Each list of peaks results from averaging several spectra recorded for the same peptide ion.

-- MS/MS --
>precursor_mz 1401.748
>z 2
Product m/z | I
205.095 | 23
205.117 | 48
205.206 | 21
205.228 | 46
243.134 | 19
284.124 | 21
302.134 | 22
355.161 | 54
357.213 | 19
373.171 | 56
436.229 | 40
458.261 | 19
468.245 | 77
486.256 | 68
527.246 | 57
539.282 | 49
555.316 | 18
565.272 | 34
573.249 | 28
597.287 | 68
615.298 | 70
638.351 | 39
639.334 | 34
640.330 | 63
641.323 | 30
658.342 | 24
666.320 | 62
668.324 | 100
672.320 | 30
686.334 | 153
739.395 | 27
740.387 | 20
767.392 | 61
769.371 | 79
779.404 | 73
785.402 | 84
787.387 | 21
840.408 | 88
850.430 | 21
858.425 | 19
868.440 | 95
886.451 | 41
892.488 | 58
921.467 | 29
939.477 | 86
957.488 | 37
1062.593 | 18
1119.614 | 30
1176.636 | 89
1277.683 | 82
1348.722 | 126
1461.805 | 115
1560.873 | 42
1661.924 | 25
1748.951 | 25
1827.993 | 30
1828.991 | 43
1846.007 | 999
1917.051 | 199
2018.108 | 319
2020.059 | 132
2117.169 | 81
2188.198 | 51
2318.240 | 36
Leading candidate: ETAALEAVTAPSTVIATGGGIILTEFNR
Confidence: 0.99
Modifications: none
Share of listed intensity explained: 79%
Species: Escherichia coli
Order not fixed by the main ion series: E1-A3, G20-I21, F26-R28
Peaks accounted for:
  436.229 y3
  565.272 y4
  666.320 y5
  779.404 y6
  892.488 y7
  1062.593 y9
  1119.614 y10
  1176.636 y11
  1277.683 y12
  1348.722 y13
  1461.805 y14
  1560.873 y15
  1661.924 y16
  1748.951 y17
  1846.007 y18
  1917.051 y19
  2018.108 y20
  2117.169 y21
  2188.198 y22
  302.134 b3
  373.171 b4
  486.256 b5
  615.298 b6
  686.334 b7
  785.402 b8
  886.451 b9
  957.488 b10
  1827.993 y18-H2O
  1828.991 y18-NH3
  284.124 b3-H2O
  355.161 b4-H2O
  468.245 b5-H2O
  597.287 b6-H2O
  668.324 b7-H2O
  767.392 b8-H2O
  868.440 b9-H2O
  939.477 b10-H2O
  458.261 a5
  658.342 a7
  243.134 internal LE
  357.213 internal TAAL

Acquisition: Derived from Escherichia coli. Fragmented using HCD.